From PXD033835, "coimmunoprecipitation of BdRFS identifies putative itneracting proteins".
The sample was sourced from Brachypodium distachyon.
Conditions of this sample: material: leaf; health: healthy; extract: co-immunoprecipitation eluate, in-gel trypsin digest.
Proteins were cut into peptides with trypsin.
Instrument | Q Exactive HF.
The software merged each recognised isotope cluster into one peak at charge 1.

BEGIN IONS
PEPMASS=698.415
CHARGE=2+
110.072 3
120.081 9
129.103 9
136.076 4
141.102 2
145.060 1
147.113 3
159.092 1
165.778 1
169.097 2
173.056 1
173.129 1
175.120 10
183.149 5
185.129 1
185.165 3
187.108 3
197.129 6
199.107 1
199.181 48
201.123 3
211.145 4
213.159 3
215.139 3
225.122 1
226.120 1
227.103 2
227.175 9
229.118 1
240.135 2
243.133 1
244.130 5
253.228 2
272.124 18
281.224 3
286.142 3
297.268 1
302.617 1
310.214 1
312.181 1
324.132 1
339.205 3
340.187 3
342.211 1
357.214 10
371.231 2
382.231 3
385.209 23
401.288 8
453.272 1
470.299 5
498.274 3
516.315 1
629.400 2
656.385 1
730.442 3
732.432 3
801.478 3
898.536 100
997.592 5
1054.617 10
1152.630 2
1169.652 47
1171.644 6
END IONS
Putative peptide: LIDGVPATLDLLR
P(correct): 0.99
PTMs: none
Formula: C63H110N16O19
Calculated mass: 1394.8133 Da
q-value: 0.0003
Measured neutral mass: 1394.815 Da
Annotated peaks: 141.10 (int(PA-CO)), 145.06 (int(DG-CO)), 169.10 (int(PA)), 173.06 (int(DG)), 175.12 (y1), 197.13 (int(VP)), 199.18 (a2), 201.12 (int(ID-CO)), 215.14 (int(TL)), 227.18 (b2), 229.12 (int(ID)), 272.12 (int(DGV)), 286.14 (int(IDG)), 357.21 (y6-NH3^2), 385.21 (int(IDGV)), 401.29 (y3), 516.32 (y4), 629.40 (y5), 730.44 (y6), 801.48 (y7), 898.54 (y8), 997.59 (y9), 1054.62 (y10), 1152.63 (y11-NH3), 1169.65 (y11)